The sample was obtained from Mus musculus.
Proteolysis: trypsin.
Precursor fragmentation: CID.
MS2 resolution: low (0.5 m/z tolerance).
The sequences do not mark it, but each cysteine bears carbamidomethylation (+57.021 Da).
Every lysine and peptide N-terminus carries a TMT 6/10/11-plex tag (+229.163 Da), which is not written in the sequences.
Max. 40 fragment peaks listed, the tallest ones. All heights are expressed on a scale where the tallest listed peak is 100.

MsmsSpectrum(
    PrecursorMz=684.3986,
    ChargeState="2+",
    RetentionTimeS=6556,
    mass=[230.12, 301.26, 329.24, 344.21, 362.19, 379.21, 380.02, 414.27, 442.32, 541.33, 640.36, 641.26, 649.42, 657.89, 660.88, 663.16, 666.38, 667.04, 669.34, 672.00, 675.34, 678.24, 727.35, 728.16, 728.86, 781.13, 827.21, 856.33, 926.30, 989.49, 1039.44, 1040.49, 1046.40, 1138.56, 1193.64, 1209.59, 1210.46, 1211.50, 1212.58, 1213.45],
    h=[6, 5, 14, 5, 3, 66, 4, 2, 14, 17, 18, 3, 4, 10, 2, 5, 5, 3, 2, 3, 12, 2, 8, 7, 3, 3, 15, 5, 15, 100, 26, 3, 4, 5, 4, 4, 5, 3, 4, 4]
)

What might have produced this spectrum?
1. VLVVSFDGFR (99%)

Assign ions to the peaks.
379.21 [y3], 827.21 [y7], 926.30 [y8], 1039.44 [y9], 329.24 [b1], 442.32 [b2], 541.33 [b3], 640.36 [b4], 727.35 [b5], 989.49 [b7], 1046.40 [b8], 1193.64 [b9], 362.19 [y3-NH3], 856.33 [b6-H2O], 301.26 [a1], 675.34 [parent-H2O++], 380.02 [y3 isotope], 1040.49 [y9 isotope]

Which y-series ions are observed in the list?
y3, y7, y8 and y9.